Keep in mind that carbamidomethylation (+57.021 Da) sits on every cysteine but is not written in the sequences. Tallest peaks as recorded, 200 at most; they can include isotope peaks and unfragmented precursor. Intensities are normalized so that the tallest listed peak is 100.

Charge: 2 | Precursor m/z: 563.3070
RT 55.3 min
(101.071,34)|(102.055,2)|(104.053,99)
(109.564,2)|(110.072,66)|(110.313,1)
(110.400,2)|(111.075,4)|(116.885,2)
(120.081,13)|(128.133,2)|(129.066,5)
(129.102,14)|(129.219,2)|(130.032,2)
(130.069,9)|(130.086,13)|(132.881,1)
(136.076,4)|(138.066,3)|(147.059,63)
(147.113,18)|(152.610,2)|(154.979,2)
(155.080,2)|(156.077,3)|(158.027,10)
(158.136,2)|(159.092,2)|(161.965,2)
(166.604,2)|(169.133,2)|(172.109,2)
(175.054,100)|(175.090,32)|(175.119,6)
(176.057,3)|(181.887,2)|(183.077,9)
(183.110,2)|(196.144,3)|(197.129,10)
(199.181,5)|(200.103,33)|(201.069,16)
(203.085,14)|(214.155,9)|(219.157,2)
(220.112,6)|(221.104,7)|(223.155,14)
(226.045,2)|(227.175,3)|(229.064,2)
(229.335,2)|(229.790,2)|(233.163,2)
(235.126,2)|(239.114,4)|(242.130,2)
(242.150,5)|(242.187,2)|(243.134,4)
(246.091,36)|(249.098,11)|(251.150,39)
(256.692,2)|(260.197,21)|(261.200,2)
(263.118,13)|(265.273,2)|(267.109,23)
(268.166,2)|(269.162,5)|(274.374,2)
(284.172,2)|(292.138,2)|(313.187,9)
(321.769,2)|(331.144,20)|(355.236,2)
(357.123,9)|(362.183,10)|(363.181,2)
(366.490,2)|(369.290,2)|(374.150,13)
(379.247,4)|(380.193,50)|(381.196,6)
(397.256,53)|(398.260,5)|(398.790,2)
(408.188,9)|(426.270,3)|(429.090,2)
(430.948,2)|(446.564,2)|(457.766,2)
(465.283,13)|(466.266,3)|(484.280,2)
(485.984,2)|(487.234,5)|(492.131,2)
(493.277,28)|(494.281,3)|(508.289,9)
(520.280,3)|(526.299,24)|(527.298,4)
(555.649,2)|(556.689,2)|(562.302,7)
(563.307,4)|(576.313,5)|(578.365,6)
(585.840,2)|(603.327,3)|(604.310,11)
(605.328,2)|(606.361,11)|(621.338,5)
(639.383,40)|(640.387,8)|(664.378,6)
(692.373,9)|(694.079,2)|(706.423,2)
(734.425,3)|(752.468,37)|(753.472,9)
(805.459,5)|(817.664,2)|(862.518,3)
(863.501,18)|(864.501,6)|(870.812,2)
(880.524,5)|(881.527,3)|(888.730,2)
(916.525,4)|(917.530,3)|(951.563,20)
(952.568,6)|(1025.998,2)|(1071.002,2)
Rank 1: [Carbamyl]-MAQILEHLK
Conf.: 0.99
Modified residues: carbamylation on the N-terminus
Formula: C49H84N14O14S
Theoretical neutral mass: 1124.6012 Da
Precursor error: -1.6 ppm
Share of listed intensity explained: 72%
Source protein: VPS35 endosomal protein-sorting factor-like (VPS35L, Q7Z3J2)
Position in protein: 868-876
Species: Homo sapiens
Neutral mass: 1124.599 Da
Stretches of unproven order: none
Identified fragments:
147.11 → y1
260.20 → y2
397.26 → y3
526.30 → y4
639.38 → y5
752.47 → y6
880.52 → y7
951.56 → y8
175.05 → b1
246.09 → b2
374.15 → b3
487.23 → b4
129.10 → y1-H2O
130.09 → y1-NH3
242.19 → y2-H2O
379.25 → y3-H2O
508.29 → y4-H2O
862.52 → y7-H2O
863.50 → y7-NH3
357.12 → b3-NH3
147.06 → a1
563.31 → parent++
172.11 → int. AQ-CO
199.18 → int. IL-CO
200.10 → int. AQ
214.16 → int. QI-CO
223.16 → int. HL-CO
227.18 → int. IL
239.11 → int. EH-CO
242.15 → int. QI
243.13 → int. LE
249.10 → int. EH-H2O
251.15 → int. HL
267.11 → int. EH
313.19 → int. AQI
355.24 → int. QIL
362.18 → int. LEH-H2O
380.19 → int. LEH
426.27 → int. AQIL
484.28 → int. QILE
493.28 → int. ILEH
101.07 → imm Q
102.06 → imm E
104.05 → imm M
110.07 → imm H
111.08 → imm H M+1
176.06 → b1 M+1
261.20 → y2 M+1
381.20 → int. LEH M+1
398.26 → y3 M+1
494.28 → int. ILEH M+1
527.30 → y4 M+1
640.39 → y5 M+1
753.47 → y6 M+1
864.50 → y7-NH3 M+1
881.53 → y7 M+1
952.57 → y8 M+1

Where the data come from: The material is from Homo sapiens. Conditions of this sample: clinical group: histologically normal; time: adult; material: monocytes; extract: basic reversed-phase peptide fractionation; method: basic reversed-phase fractionation, LTQ Orbitrap Velos; fraction: 01. Fragmentation = HCD.